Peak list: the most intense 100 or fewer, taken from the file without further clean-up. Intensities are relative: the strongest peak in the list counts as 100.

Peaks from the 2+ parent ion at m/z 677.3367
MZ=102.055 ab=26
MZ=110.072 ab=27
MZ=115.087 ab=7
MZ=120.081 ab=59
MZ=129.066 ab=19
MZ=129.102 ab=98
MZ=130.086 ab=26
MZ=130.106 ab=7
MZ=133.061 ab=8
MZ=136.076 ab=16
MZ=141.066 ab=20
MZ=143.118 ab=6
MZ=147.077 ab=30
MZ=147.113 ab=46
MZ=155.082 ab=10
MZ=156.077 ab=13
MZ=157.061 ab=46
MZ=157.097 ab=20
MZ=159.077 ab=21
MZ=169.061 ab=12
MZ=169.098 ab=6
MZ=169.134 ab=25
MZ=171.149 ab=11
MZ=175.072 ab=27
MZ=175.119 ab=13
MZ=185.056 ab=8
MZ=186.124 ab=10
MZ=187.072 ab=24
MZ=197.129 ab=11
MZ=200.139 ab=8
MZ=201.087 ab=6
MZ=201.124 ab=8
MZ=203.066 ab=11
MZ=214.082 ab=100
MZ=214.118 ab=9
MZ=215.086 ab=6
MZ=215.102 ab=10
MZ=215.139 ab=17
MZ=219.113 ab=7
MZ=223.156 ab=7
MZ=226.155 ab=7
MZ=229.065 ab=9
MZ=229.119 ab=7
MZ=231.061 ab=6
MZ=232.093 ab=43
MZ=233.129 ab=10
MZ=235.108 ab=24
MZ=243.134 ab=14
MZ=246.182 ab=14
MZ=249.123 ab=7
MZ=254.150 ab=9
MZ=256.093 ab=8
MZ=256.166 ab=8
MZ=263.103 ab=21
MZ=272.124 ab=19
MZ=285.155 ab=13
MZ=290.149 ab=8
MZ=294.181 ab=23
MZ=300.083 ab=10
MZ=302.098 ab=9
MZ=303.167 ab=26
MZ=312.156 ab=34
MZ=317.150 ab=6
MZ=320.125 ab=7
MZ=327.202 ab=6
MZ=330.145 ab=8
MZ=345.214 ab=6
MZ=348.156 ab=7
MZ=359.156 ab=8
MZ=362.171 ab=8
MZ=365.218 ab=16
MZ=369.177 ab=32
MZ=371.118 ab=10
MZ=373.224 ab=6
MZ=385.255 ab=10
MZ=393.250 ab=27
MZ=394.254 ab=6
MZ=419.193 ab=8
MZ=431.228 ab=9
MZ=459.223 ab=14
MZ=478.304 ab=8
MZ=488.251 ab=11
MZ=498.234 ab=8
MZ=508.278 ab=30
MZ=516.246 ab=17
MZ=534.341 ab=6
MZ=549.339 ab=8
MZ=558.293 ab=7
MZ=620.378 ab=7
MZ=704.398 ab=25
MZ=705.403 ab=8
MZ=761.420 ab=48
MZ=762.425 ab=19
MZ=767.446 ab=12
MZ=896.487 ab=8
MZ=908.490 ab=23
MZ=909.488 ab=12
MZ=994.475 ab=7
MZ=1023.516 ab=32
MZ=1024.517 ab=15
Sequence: SSGVDFGPVDFVK
Reliability: near certain
Alternatives: none found
Formula: C62H92N14O20; Calculated monoisotopic mass: 1352.6612 Da; Precursor error: -1.8 ppm; Cleavages seen: 10 of 12; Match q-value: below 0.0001; Stretches of unproven order: P8-V9
Peak annotations:
120.081 → imm(F)
129.102 → y1-18
130.086 → y1-17
130.106 → y1-18 isotope
147.077 → a2
147.113 → y1
157.061 → b2-18
175.072 → b2
214.082 → b3-18
215.086 → b3-18 isotope
232.093 → b3
246.182 → y2
254.150 → internal GPV
272.124 → internal GVD
312.156 → internal PVD
320.125 → internal DFG
359.156 → internal SGVD
362.171 → internal VDF
369.177 → internal GPVD
393.250 → y3
394.254 → y3 isotope
419.193 → internal GVDF
459.223 → internal PVDF
508.278 → y4
558.293 → internal PVDFV
704.398 → y6
705.403 → y6 isotope
761.420 → y7
762.425 → y7 isotope
908.490 → y8
909.488 → y8 isotope
1023.516 → y9
1024.517 → y9 isotope
Further peaks fit a co-eluting peptide: ADDSAEFAALAFK, charge 2, m/z 678.32; its peaks: b2 187.072, y2 294.181, b3 302.098, y3 365.218, y4 478.304, y5 549.339, y6 620.378, y7 767.446, y8 896.487

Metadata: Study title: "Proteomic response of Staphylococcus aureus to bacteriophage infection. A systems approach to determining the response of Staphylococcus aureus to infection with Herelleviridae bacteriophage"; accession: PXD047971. The biological material was derived from Staphylococcus aureus. Experimental condition: strain: SA191REV (sequence type 239); material: cells; medium: LB. Enzyme used for proteolysis: trypsin. Acquisition was done on Q Exactive HF.